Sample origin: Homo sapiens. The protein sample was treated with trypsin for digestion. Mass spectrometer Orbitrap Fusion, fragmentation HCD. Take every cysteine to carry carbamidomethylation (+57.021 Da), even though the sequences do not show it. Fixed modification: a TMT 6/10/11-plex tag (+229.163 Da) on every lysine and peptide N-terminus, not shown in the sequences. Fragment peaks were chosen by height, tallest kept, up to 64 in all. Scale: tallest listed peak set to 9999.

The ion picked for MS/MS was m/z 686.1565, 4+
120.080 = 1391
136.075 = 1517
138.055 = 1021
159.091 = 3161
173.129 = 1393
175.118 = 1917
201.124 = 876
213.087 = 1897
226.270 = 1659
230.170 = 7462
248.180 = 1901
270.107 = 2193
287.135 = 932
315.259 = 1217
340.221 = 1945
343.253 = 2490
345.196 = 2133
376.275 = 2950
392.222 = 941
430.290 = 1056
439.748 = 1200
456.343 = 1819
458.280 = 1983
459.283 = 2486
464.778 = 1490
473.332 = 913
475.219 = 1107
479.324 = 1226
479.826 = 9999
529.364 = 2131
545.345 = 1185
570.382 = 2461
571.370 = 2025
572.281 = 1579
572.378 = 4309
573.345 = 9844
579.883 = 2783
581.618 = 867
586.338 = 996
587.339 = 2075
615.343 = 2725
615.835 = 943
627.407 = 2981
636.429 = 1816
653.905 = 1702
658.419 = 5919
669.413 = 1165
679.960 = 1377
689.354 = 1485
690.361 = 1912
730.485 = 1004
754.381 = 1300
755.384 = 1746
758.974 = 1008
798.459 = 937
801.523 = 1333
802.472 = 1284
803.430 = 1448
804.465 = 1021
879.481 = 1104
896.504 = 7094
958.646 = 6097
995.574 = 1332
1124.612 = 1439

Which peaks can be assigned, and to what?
{"y1 +K": 376.275, "y4 +PQK": 958.646, "y4^2+": 479.826, "y5^2+ +V": 529.364, "y6^2+ +T": 579.883, "y7^2+ +I": 636.429, "y10^2+ +GTS": 758.974, "b1 +L": 343.253, "b2 +L": 456.343, "b3 +N": 570.382, "b4 +G": 627.407, "b7 +PGD": 896.504, "b8 +V": 995.574, "b9 +E": 1124.612, "y6-17^2+": 571.370, "b7-17": 879.481, "a1": 315.259, "int(PGD)": 270.107, "cleaved tag": 230.170}

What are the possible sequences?
LLNGPGDVETGTSITVPQKK [0.99]

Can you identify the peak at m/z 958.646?
The ion observed at m/z 958.646 is y4. It represents the last 4 residues (PQKK), charge 1+.

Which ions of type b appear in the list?
b1, b2, b3, b4, b7, b8 and b9.